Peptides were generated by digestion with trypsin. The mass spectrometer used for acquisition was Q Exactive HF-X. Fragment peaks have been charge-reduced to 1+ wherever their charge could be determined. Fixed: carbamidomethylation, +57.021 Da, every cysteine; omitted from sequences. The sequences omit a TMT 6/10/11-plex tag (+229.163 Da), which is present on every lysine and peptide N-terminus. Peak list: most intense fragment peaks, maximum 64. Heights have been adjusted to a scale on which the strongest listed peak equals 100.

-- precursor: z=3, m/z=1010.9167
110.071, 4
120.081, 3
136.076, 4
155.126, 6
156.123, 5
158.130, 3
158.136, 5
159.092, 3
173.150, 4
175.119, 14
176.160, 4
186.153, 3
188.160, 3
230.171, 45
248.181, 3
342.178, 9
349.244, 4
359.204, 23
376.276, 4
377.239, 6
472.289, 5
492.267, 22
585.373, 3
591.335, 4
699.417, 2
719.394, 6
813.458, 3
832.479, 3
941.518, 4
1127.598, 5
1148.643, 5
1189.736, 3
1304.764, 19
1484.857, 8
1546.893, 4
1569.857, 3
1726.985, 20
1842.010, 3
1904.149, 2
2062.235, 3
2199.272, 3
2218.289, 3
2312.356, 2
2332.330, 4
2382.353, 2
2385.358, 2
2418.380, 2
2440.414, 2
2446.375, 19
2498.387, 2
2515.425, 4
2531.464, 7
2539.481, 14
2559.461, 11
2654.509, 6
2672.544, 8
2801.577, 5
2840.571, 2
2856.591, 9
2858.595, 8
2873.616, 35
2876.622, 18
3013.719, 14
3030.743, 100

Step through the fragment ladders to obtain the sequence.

The uncharged mass of the precursor at m/z 1010.9167 (3+) is 3029.728 Da.

y series, C-terminal residue first, counted from water plus a proton (19.018):
y1 175.119: +156.101 = R
y3 359.204: +184.085 = a gap consistent with P + S
y4 472.289: +113.085 = L/I
y5 585.373: +113.084 = L/I
y6 699.417: +114.044 = N
y7 813.458: +114.041 = N
y8 941.518: +128.060 = Q
y9 1127.598: +186.080 = W
y10 1484.857: +357.259 = K(+229.16)
y12 1726.985: +242.128 = a gap consistent with E + L/I
y13 1842.010: +115.025 = D
y14 2199.272: +357.262 = K(+229.16)
y15 2312.356: +113.084 = L/I
y16 2440.414: +128.058 = Q
y17 2539.481: +99.067 = V
y18 2654.509: +115.028 = D
The gap from the last y ion to the whole peptide (MH+) is 376.23, which corresponds to F with the terminal +229.16

b series (read from the N-terminus; start 1.007, a proton):
b1 377.239: +376.232 = F with the terminal +229.16
b2 492.267: +115.028 = D
b3 591.335: +99.068 = V
b4 719.394: +128.059 = Q
b5 832.479: +113.085 = L/I
b6 1189.736: +357.257 = K(+229.16)
b7 1304.764: +115.028 = D
b9 1546.893: +242.129 = a gap consistent with E + L/I
b10 1904.149: +357.256 = K(+229.16)
b12 2218.289: +314.140 = a gap consistent with Q + W
b13 2332.330: +114.041 = N
b14 2446.375: +114.045 = N
b15 2559.461: +113.086 = L/I
b16 2672.544: +113.083 = L/I
MH+ less water exceeds the last b ion by 340.18, corresponding to unidentified residues

Putting the steps together: FDVQLKD<242.129>KWQNNLL<184.085>R. This is not a full sequence. Mass does not tell L from I, so L stands for either.

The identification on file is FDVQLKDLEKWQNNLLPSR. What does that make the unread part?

242.129 = LE (calculated 242.127)
184.085 = PS (calculated 184.085)
The peptide's calculated mass is 3029.727 Da.

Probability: 0.99
Explained peaks: [(175.119, "y(1)"), (359.204, "y(3)"), (472.289, "y(4)"), (585.373, "y(5)"), (699.417, "y(6)"), (813.458, "y(7)"), (941.518, "y(8)"), (1127.598, "y(9)"), (1484.857, "y(10)"), (1726.985, "y(12)"), (1842.010, "y(13)"), (2199.272, "y(14)"), (2312.356, "y(15)"), (2440.414, "y(16)"), (2539.481, "y(17)"), (2654.509, "y(18)"), (377.239, "b(1)"), (492.267, "b(2)"), (591.335, "b(3)"), (719.394, "b(4)"), (832.479, "b(5)"), (1189.736, "b(6)"), (1304.764, "b(7)"), (1546.893, "b(9)"), (1904.149, "b(10)"), (2218.289, "b(12)"), (2332.330, "b(13)"), (2446.375, "b(14)"), (2559.461, "b(15)"), (2672.544, "b(16)"), (342.178, "y(3)-NH3"), (349.244, "a(1)"), (2418.380, "a(14)"), (2531.464, "a(15)"), (3030.743, "precursor"), (120.081, "immonium F"), (159.092, "immonium W"), (230.171, "intact tag")]